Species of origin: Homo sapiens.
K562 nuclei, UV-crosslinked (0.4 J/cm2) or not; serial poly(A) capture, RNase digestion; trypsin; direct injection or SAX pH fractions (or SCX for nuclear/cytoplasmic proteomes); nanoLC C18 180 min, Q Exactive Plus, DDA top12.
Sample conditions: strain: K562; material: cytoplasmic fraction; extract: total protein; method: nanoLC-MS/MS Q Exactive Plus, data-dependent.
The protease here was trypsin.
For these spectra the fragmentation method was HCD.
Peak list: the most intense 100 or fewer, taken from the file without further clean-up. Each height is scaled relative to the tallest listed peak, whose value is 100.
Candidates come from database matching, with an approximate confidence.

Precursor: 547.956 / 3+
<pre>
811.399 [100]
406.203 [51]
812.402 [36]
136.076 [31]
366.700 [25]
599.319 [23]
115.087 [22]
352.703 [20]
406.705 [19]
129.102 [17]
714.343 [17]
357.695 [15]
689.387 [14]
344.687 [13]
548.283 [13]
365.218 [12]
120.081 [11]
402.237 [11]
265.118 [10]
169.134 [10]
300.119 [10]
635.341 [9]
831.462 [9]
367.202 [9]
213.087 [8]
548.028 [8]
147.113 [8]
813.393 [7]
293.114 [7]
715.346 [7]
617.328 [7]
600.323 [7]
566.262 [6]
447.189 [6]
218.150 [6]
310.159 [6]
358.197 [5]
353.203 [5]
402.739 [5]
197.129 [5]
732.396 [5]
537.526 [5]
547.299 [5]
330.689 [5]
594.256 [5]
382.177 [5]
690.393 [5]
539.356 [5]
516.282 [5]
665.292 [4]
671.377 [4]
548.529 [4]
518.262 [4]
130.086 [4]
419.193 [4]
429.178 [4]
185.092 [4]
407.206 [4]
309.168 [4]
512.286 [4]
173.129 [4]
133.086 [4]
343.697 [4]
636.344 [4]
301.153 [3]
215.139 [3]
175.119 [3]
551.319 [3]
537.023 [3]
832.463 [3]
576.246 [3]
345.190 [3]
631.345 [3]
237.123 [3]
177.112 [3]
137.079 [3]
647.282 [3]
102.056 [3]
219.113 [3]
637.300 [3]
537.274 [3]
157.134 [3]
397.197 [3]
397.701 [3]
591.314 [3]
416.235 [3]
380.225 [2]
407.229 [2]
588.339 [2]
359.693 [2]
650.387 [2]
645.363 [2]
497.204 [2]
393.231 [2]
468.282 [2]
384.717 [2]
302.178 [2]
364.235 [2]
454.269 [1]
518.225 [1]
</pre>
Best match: YEKLTPVPDSFFAK
Est. probability: 99%
Next best: none
Elemental formula: C79H116N16O22 | Bonds covered: 10 of 13 | Protein's organism: Homo sapiens | Residues whose order the peaks leave open: Y1-E2, K3-T5
Matched peaks: immonium E 102.06, immonium F 120.08, y1-H2O 129.10, y1-NH3 130.09, immonium Y 136.08, immonium Y M+1 137.08, y1 147.11, int. PV-CO 169.13, int. PD-CO 185.09, int. PV 197.13, int. PD 213.09, int. LT 215.14, y2 218.15, int. FA 219.11, a2 265.12, b2 293.11, int. PDS 300.12, b5-H2O^2+ 309.17, b6-H2O^2+ 357.70, b6-H2O^2+ M+1 358.20, y3 365.22, b6^2+ 366.70, b6^2+ M+1 367.20, int. SFF 382.18, y7-H2O^2+ 397.20, y7-H2O^2+ M+1 397.70, y7^2+ 406.20, y7^2+ M+1 406.71, y7^2+ M+2 407.21, b7-H2O^2+ 407.23, b7^2+ 416.24, int. PDSF 447.19, int. DSFF 497.20, y4 512.29, b4-H2O 516.28, int. PDSFF 594.26, y5 599.32, y5 M+1 600.32, b5-H2O 617.33, b5 635.34, b5 M+1 636.34, int. PDSFFA 665.29, y6 714.34, y6 M+1 715.35, b6 732.40, y7 811.40, y7 M+1 812.40, b7 831.46, b7 M+1 832.46